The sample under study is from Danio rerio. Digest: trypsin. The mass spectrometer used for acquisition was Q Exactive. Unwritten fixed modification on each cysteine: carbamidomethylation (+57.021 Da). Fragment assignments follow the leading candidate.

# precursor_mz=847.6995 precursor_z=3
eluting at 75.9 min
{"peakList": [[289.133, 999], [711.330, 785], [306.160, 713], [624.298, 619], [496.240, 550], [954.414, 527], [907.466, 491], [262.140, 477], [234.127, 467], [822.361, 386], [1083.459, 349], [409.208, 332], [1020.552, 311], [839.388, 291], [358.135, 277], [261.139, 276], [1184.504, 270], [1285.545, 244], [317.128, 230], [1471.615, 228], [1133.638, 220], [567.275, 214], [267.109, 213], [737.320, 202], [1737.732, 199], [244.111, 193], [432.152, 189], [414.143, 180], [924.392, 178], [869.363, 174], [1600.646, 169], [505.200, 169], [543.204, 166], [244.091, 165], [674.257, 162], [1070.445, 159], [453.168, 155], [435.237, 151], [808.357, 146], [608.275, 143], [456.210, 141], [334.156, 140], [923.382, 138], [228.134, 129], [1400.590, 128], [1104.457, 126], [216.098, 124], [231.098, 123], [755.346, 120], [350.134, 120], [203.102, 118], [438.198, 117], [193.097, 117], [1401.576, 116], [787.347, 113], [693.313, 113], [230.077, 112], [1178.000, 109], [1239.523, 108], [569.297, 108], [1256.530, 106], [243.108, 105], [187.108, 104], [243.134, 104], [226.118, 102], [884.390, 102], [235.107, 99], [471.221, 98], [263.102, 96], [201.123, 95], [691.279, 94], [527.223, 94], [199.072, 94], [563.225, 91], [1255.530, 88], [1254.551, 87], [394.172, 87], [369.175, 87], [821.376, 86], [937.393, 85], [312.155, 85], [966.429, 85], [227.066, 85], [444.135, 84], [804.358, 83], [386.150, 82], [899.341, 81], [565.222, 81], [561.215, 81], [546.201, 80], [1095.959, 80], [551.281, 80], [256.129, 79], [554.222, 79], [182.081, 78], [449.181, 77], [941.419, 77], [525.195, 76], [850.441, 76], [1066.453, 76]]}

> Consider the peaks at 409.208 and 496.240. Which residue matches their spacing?
The spacing comes out at 87.032. That corresponds to serine (S), residue mass 87.032.

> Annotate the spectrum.
262.140 [y2]; 409.208 [y3]; 496.240 [y4]; 567.275 [y5]; 624.298 [y6]; 711.330 [y7]; 839.388 [y8]; 954.414 [y9]; 1083.459 [y10]; 1184.504 [y11]; 1285.545 [y12]; 1400.590 [y13]; 1471.615 [y14]; 1600.646 [y15]; 1737.732 [y16]; 869.363 [y16^2]; 1104.457 [y20^2]; 1178.000 [y21^2]; 334.156 [b2]; 449.181 [b3]; 563.225 [b4]; 691.279 [b5]; 804.358 [b6]; 941.419 [b7]; 471.221 [b7^2]; 1256.530 [b10]; 693.313 [y7-18]; 821.376 [y8-18]; 822.361 [y8-17]; 937.393 [y9-17]; 1095.959 [y20-17^2]; 546.201 [b4-17]; 674.257 [b5-17]; 787.347 [b6-17]; 924.392 [b7-17]; 527.223 [b8-17^2]; 306.160 [a2]; 203.102 [internal TT]; 216.098 [internal QS]; 230.077 [internal DN]; 231.098 [internal TE]; 235.107 [internal SF]; 243.108 [internal NQ]; 244.091 [internal DQ]; 263.102 [internal FD]; 267.109 [internal HE]; 350.134 [internal SFD]; 358.135 [internal DNQ]; 505.200 [internal FDNQ]

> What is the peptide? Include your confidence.
WFDNQIHEADTTEDQSGASFDK
Confidence in the match: confident, 99%

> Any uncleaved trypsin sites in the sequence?
None present.

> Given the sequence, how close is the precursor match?
The expected m/z is 847.6982, making the error +1.5 ppm.

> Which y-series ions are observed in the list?
y2, y3, y4, y5, y6, y7, y8, y9, y10, y11, y12, y13, y14, y15, y16, y20 and y21.